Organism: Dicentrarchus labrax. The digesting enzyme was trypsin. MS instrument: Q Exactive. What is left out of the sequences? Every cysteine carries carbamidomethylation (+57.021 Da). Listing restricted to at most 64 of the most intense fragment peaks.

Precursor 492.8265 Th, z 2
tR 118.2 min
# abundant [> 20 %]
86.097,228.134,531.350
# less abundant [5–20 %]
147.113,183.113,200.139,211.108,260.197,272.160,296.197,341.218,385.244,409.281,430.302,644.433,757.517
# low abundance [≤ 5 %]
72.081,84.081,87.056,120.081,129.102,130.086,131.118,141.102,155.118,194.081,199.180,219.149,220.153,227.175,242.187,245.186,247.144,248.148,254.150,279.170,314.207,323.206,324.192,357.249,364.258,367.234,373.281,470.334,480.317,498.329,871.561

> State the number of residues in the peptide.
It has 9 residues.

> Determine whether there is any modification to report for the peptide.
No, there is none to report.

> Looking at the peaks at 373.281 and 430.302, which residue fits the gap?
The gap comes to 57.021. The residue that fits is glycine (G), residue mass 57.021.

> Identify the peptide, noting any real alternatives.
LNLLTGLLK 0.99

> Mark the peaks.
| m/z | ion |
|---|---|
| 84.081 | imm. K-NH3 |
| 86.097 | imm. L/I |
| 87.056 | imm. N |
| 129.102 | y1-H2O |
| 130.086 | y1-NH3 |
| 147.113 | y1 |
| 199.180 | int LL-CO |
| 200.139 | a2 |
| 211.108 | b2-NH3 |
| 227.175 | int LL |
| 228.134 | b2 |
| 242.187 | y2-H2O |
| 254.150 | int LTG-H2O |
| 260.197 | y2 |
| 272.160 | int LTG |
| 314.207 | y6-NH3++ |
| 323.206 | b3-H2O |
| 324.192 | b3-NH3 |
| 341.218 | b3 |
| 373.281 | y3 |
| 385.244 | int LLTG |
| 430.302 | y4 |
| 531.350 | y5 |
| 644.433 | y6 |
| 757.517 | y7 |
| 871.561 | y8 |